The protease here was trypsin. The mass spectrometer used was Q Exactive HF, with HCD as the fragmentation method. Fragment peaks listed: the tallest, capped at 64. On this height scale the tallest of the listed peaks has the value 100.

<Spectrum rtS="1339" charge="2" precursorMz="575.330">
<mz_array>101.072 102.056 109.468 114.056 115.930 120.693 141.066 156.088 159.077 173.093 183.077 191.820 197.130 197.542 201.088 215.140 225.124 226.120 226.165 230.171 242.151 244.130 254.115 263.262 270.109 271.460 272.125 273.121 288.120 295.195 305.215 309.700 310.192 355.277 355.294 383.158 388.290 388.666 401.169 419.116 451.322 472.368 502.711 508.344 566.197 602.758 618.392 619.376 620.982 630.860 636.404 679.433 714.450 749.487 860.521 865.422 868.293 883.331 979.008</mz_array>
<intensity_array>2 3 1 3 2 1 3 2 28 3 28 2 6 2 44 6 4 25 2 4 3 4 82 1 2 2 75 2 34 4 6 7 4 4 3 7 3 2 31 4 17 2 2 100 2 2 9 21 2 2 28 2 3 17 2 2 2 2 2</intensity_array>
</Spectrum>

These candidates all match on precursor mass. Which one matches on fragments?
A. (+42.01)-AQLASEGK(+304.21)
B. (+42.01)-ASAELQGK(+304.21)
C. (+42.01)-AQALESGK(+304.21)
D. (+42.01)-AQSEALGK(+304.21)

Result: B, (+42.01)-ASAELQGK(+304.21).

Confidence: 0.99
Assignments: 508.34 [y2], 254.12 [b3-H2O], 272.13 [b3], 201.09 [b2], 288.12 [internal SAE], 401.17 [b4], 159.08 [internal SA], 636.40 [y3], 183.08 [b2-H2O], 619.38 [y3-NH3], 749.49 [y4], 451.32 [y1], 618.39 [y3-H2O], 383.16 [b4-H2O], 305.22 [intact tag], 244.13 [a3], 173.09 [a2], 242.15 [internal LQ], 102.06 [E immonium], 114.06 [b1], 141.07 [internal SA-H2O], 860.52 [y5-H2O], 270.11 [internal SAE-H2O], 101.07 [Q immonium]